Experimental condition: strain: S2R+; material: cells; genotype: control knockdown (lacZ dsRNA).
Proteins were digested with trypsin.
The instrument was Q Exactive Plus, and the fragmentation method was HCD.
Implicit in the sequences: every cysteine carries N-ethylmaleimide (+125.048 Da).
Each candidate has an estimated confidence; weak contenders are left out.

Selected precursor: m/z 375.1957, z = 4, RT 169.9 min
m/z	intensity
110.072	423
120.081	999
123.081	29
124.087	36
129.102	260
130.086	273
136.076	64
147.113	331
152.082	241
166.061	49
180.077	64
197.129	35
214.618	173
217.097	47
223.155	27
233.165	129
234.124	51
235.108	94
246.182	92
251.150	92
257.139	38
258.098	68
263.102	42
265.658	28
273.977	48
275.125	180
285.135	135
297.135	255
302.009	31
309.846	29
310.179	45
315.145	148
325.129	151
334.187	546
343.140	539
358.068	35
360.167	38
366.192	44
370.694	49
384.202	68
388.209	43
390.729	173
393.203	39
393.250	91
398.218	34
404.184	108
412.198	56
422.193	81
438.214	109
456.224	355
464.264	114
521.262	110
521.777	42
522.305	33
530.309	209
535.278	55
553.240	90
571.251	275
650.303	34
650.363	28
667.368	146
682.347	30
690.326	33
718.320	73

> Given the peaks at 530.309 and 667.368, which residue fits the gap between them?
Delta = 137.059; match: histidine (H) (residue mass 137.059).

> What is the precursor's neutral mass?
1496.754 Da [(m/z − 1.00728) × 4].

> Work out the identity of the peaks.
y1	147.113
y2	246.182
y3	393.250
y3^2	197.129
y4	530.309
y4^2	265.658
y5	667.368
y5^2	334.187
y6^2	390.729
y7^2	464.264
y7^3	309.846
y8^2	521.777
b1	180.077
b2	343.140
b3	456.224
b4	571.251
b5	718.320
y1-H2O	129.102
y1-NH3	130.086
b2-H2O	325.129
b3-H2O	438.214
b4-H2O	553.240
a1	152.082
a2	315.145
a5	690.326
precursor-H2O^4	370.694
int IH-CO	223.155
int DF-CO	235.108
int IH	251.150
int HF-CO	257.139
int DF	263.102
int HH	275.125
int HF	285.135
int HFV	384.202
int IHH	388.209
int FIH	398.218
int HHF	422.193
int HHFV	521.262
int FIHH	535.278
H immonium	110.072
F immonium	120.081
Y immonium	136.076

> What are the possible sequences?
(+42.01)-HYLDFIHHFVK, 85%; anything else, 15%

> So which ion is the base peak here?
The ion F immonium gives the peak at m/z 120.081; it corresponds to the immonium ion of phenylalanine.

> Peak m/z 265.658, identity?
That peak, m/z 265.658, is y4^2: the last 4 residues (HFVK), charge 2+.

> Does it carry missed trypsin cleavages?
Zero missed sites.